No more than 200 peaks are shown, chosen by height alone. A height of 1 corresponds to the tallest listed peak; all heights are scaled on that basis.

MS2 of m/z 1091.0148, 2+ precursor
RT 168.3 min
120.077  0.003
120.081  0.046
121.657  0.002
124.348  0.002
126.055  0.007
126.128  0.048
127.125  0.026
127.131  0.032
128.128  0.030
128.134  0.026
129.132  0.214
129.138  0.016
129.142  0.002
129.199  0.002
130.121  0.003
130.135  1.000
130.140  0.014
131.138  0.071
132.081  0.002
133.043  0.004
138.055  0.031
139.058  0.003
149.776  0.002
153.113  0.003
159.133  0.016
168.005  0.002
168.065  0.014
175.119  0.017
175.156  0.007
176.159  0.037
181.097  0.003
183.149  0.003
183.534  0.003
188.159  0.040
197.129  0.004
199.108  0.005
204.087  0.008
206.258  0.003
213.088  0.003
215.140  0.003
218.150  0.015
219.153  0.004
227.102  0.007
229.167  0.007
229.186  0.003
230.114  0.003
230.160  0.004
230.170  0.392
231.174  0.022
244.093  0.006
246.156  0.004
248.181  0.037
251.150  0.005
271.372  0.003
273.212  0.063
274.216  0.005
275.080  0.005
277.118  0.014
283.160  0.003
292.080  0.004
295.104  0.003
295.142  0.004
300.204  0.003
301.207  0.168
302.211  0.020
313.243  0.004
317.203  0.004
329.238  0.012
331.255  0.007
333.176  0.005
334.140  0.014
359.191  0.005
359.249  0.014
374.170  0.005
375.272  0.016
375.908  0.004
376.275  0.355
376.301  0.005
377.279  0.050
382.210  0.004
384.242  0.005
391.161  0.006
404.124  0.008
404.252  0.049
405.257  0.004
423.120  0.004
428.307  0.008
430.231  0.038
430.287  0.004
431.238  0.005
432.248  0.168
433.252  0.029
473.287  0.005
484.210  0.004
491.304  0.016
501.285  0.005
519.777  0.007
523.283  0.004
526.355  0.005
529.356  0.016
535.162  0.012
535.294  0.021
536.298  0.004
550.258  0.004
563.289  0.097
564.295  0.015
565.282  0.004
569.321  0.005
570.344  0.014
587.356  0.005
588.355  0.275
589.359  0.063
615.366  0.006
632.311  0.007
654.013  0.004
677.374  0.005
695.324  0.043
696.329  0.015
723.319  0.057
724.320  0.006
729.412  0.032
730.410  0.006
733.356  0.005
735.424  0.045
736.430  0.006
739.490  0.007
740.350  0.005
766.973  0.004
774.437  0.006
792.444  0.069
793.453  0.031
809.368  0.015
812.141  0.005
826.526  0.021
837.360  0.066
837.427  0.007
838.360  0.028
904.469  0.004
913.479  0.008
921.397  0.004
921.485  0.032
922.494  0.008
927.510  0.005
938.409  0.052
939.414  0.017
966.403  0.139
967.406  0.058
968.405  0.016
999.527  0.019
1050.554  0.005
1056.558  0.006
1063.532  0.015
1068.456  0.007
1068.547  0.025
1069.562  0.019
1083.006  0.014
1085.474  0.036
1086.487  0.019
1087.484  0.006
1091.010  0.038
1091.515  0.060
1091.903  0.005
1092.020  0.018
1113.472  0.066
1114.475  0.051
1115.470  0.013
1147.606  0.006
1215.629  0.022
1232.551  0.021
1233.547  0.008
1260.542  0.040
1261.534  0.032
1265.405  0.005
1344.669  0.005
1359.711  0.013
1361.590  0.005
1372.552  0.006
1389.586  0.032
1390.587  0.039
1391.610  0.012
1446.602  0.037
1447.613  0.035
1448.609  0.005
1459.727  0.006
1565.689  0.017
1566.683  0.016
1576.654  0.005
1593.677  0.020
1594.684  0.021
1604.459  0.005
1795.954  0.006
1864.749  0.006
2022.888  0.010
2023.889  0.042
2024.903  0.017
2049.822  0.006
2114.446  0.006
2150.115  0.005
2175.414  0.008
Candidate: [+229.1629]-AMMC[+57.0215]NEFFEGFPDK[+229.1629]
Match confidence: 99%
Close rivals: -
PTMs: a TMT 6/10/11-plex tag on the N-terminus, carbamidomethylation on C4 and a TMT 6/10/11-plex tag on K14 | Molecular formula: C92[13C]8H147N19[15N]2O27S3 | Calculated monoisotopic mass: 2180.0147 Da | Order not fixed by the main ion series: none
Fragment annotation: 130.14 reporter ion, 230.17 tag ion, 376.28 y1, 588.36 y3, 129.13 reporter ion, 301.21 b1, 432.25 b2, 966.40 b6, 563.29 b3, 131.14 reporter ion, 792.44 y5, 1113.47 b7, 837.36 b5, 273.21 a1, 589.36 y3 isotope, 1091.52 parent++ isotope, 967.41 b6 isotope, 723.32 b4, 938.41 a6, 1114.48 b7 isotope, 377.28 y1 isotope, 404.25 a2, 126.13 reporter ion, 120.08 immonium F, 735.42 y4, 695.32 a4, 1260.54 b8, 1390.59 b9 isotope, 1091.01 parent++, 1446.60 b10, 1085.47 a7, 1447.61 b10 isotope, 127.13 reporter ion, 1261.53 b8 isotope, 921.49 y6, 1389.59 b9, 793.45 y5 isotope, 128.13 reporter ion, 433.25 b2 isotope, 838.36 b5 isotope, 128.13 reporter ion, 127.13 reporter ion, 1068.55 y7, 231.17 tag ion isotope, 1215.63 y8, 535.29 a3, 1594.68 b11 isotope, 1232.55 a8, 1593.68 b11, 302.21 b1 isotope, 1086.49 a7 isotope, 1092.02 parent++ 2nd isotope, 939.41 a6 isotope, 491.30 y2, 968.41 b6 2nd isotope, 129.14 reporter ion, 564.30 b3 isotope, 809.37 a5, 696.33 a4 isotope, 570.34 y3-H2O, 334.14 int(FEG), 277.12 int(EF), 130.14 reporter ion, 359.25 y1-NH3, 1115.47 b7 2nd isotope, 535.16 int(MC[+57.0215]NE), 922.49 y6 isotope, 1233.55 a8 isotope, 404.12 int(C[+57.0215]NE), 1087.48 a7 2nd isotope, 724.32 b4 isotope, 774.44 y5-H2O, 1372.55 b9-NH3, 391.16 int(NEF), 736.43 y4 isotope, 244.09 int(NE), 1050.55 y7-H2O, 274.22 a1 isotope, 1448.61 b10 2nd isotope, 1576.65 b11-NH3, 1344.67 y9, 1361.59 a9, 275.08 int(C[+57.0215]N), 473.29 y2-H2O, 423.12 int(MMC[+57.0215]), 133.04 immonium C(cam), 904.47 y6-NH3, 536.30 a3 isotope, 295.14 int(FF), 405.26 a2 isotope, 292.08 int(MC[+57.0215]), 213.09 int(PD), 129.14 reporter ion

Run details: Organism: Homo sapiens. The sample: material: lung tissue; clinical group: never-smoker lung adenocarcinoma without EGFR or ALK alteration; extract: tryptic peptides, high-pH reversed-phase fraction, global proteome; fraction: 21. Enzymatic digestion was performed using trypsin. Instrument: Q Exactive; fragmentation: HCD.